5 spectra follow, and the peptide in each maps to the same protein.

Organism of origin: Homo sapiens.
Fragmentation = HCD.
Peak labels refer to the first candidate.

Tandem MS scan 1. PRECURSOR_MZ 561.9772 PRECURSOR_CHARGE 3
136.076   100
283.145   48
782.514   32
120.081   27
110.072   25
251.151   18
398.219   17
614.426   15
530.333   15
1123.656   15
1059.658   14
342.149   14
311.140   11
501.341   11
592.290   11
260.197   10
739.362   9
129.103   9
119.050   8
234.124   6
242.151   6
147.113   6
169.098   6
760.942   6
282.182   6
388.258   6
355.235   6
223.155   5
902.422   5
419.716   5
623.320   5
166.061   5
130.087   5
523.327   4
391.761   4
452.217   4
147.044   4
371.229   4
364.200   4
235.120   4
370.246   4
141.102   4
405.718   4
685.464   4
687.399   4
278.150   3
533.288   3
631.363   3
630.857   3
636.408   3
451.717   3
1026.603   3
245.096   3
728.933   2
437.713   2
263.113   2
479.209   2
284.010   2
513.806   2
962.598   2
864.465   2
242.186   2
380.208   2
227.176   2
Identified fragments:
| m/z | ion |
|---|---|
| 110.072 | imm. H |
| 120.081 | imm. F |
| 129.103 | y1-H2O |
| 130.087 | y1-NH3 |
| 136.076 | imm. Y |
| 141.102 | PA-CO internal |
| 147.113 | y1 |
| 169.098 | PA internal |
| 223.155 | LH-CO internal |
| 227.176 | LL internal |
| 235.120 | HP internal |
| 242.151 | LQ internal |
| 242.186 | y2-H2O |
| 245.096 | PM[+15.9949] internal |
| 251.151 | LH internal |
| 260.197 | y2 |
| 282.182 | PAL internal |
| 283.145 | a2 |
| 311.140 | b2 |
| 342.149 | PPM[+15.9949] internal |
| 355.235 | LLQ internal |
| 370.246 | y3-H2O |
| 371.229 | y3-NH3 |
| 388.258 | y3 |
| 391.761 | y7++ |
| 398.219 | FLH internal |
| 451.717 | b7++ |
| 479.209 | HPPM[+15.9949] internal |
| 501.341 | y4 |
| 513.806 | y9++ |
| 523.327 | PALLQ internal |
| 614.426 | y5 |
| 623.320 | PPM[+15.9949]PAL internal |
| 630.857 | y11++ |
| 631.363 | y11++ 13C |
| 636.408 | PALLQL internal |
| 685.464 | y6 |
| 687.399 | y12++ |
| 760.942 | y13++ |
| 782.514 | y7 |
| 902.422 | b7 |
| 962.598 | y9-CH4SO |
| 1026.603 | y9 |
| 1059.658 | y10-CH4SO |
| 1123.656 | y10 |
Shortlist:
#1 YFLHPPM[+15.9949]PALLQLK | 0.90

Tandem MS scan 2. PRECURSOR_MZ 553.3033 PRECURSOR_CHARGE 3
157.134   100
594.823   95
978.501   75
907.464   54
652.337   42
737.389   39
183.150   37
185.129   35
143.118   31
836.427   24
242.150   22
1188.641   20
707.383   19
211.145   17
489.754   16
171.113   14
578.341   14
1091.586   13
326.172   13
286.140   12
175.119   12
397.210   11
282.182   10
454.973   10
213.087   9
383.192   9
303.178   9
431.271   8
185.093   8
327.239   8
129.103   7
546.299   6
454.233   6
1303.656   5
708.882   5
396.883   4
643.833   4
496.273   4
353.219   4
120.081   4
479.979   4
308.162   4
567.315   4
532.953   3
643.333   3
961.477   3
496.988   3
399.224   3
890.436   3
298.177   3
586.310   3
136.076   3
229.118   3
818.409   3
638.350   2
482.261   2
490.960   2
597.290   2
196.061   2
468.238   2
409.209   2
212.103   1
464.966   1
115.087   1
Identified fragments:
| m/z | ion |
|---|---|
| 120.081 | imm. F |
| 143.118 | LG-CO internal |
| 157.134 | a2 |
| 171.113 | LG internal |
| 175.119 | y1 |
| 183.150 | PI-CO internal |
| 185.093 | DP-CO internal |
| 185.129 | b2 |
| 211.145 | PI internal |
| 213.087 | DP internal |
| 229.118 | ID internal |
| 242.150 | b3 |
| 282.182 | PIA internal |
| 286.140 | GID internal |
| 303.178 | y2 |
| 326.172 | IDP internal |
| 353.219 | PIAA internal |
| 383.192 | GIDP internal |
| 397.210 | DPIA internal |
| 399.224 | LGID internal |
| 431.271 | y3 |
| 454.233 | y7++ |
| 482.261 | PIAAE internal |
| 489.754 | y8++ |
| 546.299 | y9++ |
| 567.315 | b6 |
| 578.341 | y4 |
| 586.310 | y10-NH3++ |
| 594.823 | y10++ |
| 643.333 | y11-H2O++ |
| 643.833 | y11-H2O++ 13C |
| 652.337 | y11++ |
| 707.383 | y5 |
| 708.882 | y12++ |
| 737.389 | y13++ |
| 836.427 | y6 |
| 890.436 | y7-NH3 |
| 907.464 | y7 |
| 961.477 | y8-NH3 |
| 978.501 | y8 |
| 1091.586 | y9 |
| 1188.641 | y10 |
| 1303.656 | y11 |
Shortlist:
#1 ALGIDPIAAEEFKQR | 0.99

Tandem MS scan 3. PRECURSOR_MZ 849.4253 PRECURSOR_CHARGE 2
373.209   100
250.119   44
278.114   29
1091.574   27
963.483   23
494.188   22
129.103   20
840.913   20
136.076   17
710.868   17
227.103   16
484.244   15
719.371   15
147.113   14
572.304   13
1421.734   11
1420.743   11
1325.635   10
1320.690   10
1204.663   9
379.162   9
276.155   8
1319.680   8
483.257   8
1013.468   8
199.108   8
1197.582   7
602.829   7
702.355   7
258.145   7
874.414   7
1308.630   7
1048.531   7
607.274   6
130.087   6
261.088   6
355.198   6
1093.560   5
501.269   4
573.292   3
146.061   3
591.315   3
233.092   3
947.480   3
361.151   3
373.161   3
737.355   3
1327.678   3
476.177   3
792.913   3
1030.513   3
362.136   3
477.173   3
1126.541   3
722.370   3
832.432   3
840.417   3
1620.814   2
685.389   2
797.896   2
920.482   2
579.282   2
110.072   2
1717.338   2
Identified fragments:
| m/z | ion |
|---|---|
| 129.103 | y1-H2O |
| 130.087 | y1-NH3 |
| 136.076 | imm. Y |
| 147.113 | y1 |
| 199.108 | PE-CO internal |
| 227.103 | PE internal |
| 250.119 | a2 |
| 258.145 | y2-H2O |
| 261.088 | b2-NH3 |
| 276.155 | y2 |
| 278.114 | b2 |
| 355.198 | y3-H2O |
| 361.151 | b3-H2O |
| 362.136 | b3-NH3 |
| 373.209 | y3 |
| 379.162 | b3 |
| 476.177 | b4-H2O |
| 483.257 | y4-H2O |
| 484.244 | y4-NH3 |
| 494.188 | b4 |
| 501.269 | y4 |
| 572.304 | y5 |
| 579.282 | a5 |
| 602.829 | y10++ |
| 607.274 | b5 |
| 685.389 | y6 |
| 702.355 | y12-NH3++ |
| 710.868 | y12++ |
| 840.417 | prec-H2O++ |
| 840.913 | prec-NH3++ |
| 963.483 | y8 |
| 1013.468 | b8 |
| 1091.574 | y9 |
| 1126.541 | b9 |
| 1197.582 | b10 |
| 1204.663 | y10 |
| 1319.680 | y11 |
| 1320.690 | y11 13C |
| 1325.635 | b11 |
| 1420.743 | y12 |
Shortlist:
#1 NYTDIKDYLAQPEK | 0.99

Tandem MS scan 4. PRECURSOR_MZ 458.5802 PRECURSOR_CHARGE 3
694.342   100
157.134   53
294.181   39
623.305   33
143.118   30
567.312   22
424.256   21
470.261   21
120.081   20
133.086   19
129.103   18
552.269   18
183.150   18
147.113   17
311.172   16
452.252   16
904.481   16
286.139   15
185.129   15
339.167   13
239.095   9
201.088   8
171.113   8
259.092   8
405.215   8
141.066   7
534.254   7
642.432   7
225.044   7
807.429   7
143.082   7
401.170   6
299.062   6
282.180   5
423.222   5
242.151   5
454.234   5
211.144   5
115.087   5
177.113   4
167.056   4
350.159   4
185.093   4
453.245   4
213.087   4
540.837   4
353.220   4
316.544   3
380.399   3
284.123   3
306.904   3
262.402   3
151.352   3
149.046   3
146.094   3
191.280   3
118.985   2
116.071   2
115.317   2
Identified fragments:
| m/z | ion |
|---|---|
| 115.087 | AA-CO internal |
| 120.081 | imm. F |
| 129.103 | y1-H2O |
| 143.082 | AA internal |
| 143.118 | LG-CO internal |
| 147.113 | y1 |
| 157.134 | a2 |
| 171.113 | LG internal |
| 183.150 | PI-CO internal |
| 185.093 | DP-CO internal |
| 185.129 | b2 |
| 201.088 | AE internal |
| 211.144 | PI internal |
| 213.087 | DP internal |
| 242.151 | b3 |
| 259.092 | EE internal |
| 282.180 | PIA internal |
| 286.139 | GID internal |
| 294.181 | y2 |
| 339.167 | y6-NH3++ |
| 353.220 | PIAA internal |
| 401.170 | AAEE internal |
| 405.215 | y3-H2O |
| 423.222 | y3 |
| 452.252 | b5-H2O |
| 470.261 | b5 |
| 534.254 | y4-H2O |
| 552.269 | y4 |
| 567.312 | b6 |
| 623.305 | y5 |
| 694.342 | y6 |
| 807.429 | y7 |
| 904.481 | y8 |
Shortlist:
#1 ALGIDPIAAEEFK | 0.99

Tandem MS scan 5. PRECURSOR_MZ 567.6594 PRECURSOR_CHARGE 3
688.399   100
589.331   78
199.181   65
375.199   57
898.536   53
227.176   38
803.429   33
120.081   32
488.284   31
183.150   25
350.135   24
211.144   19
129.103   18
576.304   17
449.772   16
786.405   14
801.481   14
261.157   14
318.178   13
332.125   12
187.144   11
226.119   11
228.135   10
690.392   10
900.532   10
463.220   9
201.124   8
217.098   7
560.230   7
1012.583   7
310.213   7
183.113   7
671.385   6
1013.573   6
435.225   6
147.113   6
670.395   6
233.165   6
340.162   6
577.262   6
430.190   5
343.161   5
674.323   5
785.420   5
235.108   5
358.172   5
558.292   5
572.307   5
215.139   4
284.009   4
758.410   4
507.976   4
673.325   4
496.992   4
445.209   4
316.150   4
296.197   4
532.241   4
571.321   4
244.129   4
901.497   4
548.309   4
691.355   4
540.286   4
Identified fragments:
| m/z | ion |
|---|---|
| 120.081 | imm. F |
| 129.103 | y1-H2O |
| 147.113 | y1 |
| 183.113 | VT-H2O internal |
| 183.150 | PL-CO internal |
| 187.144 | TL-CO internal |
| 199.181 | a2 |
| 201.124 | VT internal |
| 211.144 | PL internal |
| 215.139 | TL internal |
| 217.098 | FS-H2O internal |
| 227.176 | b2 |
| 228.135 | LN internal |
| 235.108 | FS internal |
| 244.129 | y2-NH3 |
| 261.157 | y2 |
| 310.213 | PLV internal |
| 316.150 | SDL internal |
| 318.178 | y3 |
| 332.125 | FSD-H2O internal |
| 343.161 | DLN internal |
| 350.135 | FSD internal |
| 358.172 | y4-NH3 |
| 375.199 | y4 |
| 449.772 | y9++ |
| 463.220 | LFSD internal |
| 488.284 | y5 |
| 548.309 | a5 |
| 558.292 | b5-H2O |
| 571.321 | y6-H2O |
| 572.307 | y6-NH3 |
| 576.304 | b5 |
| 589.331 | y6 |
| 670.395 | y7-H2O |
| 688.399 | y7 |
| 785.420 | b7-H2O |
| 786.405 | b7-NH3 |
| 801.481 | y8 |
| 803.429 | b7 |
| 898.536 | y9 |
| 1012.583 | y10 |
| 1013.573 | b9 |
Shortlist:
#1 ILFSDLNPLVTLGGNK | 0.99

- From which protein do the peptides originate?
  NAD-capped RNA hydrolase NUDT12 (NUDT12, Q9BQG2).

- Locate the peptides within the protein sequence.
  ILFSDLNPLVTLGGNK (151-166), NYTDIKDYLAQPEK (180-193), ALGIDPIAAEEFK (229-241), ALGIDPIAAEEFKQR (229-243), YFLHPPMPALLQLK (248-261).

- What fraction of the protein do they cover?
  Coverage by residue: 59 of 462 (13%).